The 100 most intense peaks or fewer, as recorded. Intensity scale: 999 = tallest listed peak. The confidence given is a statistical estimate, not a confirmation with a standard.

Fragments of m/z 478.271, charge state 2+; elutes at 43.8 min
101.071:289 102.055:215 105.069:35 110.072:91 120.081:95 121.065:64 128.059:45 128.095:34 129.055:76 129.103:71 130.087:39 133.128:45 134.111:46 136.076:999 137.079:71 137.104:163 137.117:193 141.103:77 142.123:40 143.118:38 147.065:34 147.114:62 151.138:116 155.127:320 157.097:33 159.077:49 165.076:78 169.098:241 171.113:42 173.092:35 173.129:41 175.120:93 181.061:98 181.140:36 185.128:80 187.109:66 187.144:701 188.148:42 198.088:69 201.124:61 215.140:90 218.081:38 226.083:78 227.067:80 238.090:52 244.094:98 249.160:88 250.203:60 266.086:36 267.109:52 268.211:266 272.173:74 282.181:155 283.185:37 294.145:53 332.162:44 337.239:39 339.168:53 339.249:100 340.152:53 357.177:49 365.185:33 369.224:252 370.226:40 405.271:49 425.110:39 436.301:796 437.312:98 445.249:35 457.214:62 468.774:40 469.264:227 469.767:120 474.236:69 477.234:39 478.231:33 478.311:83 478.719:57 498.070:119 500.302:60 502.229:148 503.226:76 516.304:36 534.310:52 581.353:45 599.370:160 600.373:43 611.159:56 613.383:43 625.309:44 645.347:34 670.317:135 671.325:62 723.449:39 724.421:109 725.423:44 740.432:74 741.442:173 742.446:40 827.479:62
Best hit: QDLYPALK[Label:13C(6)15N(2)]
Match probability: 99%
Molecular formula: C38[13C]6H70N8[15N]2O13; Theoretical neutral mass: 954.5266 Da; Matched intensity: 45%; Protein match: Sterol-4-alpha-carboxylate 3-dehydrogenase, decarboxylating (NSDHL, Q15738); Taxon: Homo sapiens; Order taken from the database: none
Fragment assignments: 136.076: immonium Y, 436.301: y4, 155.127: y1, 101.071: a1, 268.211: y2, 469.264: parent-H2O^2, 137.117: y1-H2O, 599.370: y5, 282.181: internal PAL, 502.229: b4-H2O, 670.317: b6-H2O, 469.767: parent-H2O^2 M+1, 339.249: y3, 244.094: b2, 227.067: b2-NH3, 226.083: b2-H2O, 137.079: immonium Y M+1, 827.479: y7, 671.325: b6-H2O M+1, 250.203: y2-H2O, 340.152: b3-NH3, 339.168: b3-H2O, 357.177: b3, 332.162: internal YPA, 600.373: y5 M+1, 283.185: internal PAL M+1

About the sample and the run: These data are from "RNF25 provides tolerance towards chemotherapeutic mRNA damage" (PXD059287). Species: Homo sapiens. The study asks how cells tolerate RNA damage caused by the chemotherapeutic nucleoside analogue azacytidine, and identifies RNF25 as a resistance factor and GCN1/GCN2 as mediators of the integrated stress response. Triple-SILAC-labelled HAP1 cells of different genotypes (control AAVS, RNF25, GCN1 or GCN2 knockout) were treated with cytidine or azacytidine for 4 hours. Labels were pooled, and ubiquitylome (diGly) and phosphoproteome enrichments were analysed. Experimental condition: strain: HAP1; material: cells; dose: 5 µM; time: 4 hours; extract: diGly (ubiquitin remnant) peptide enrichment. Enzyme used for proteolysis: trypsin. The fragmentation method was HCD, and the measurements were made on Q Exactive Plus.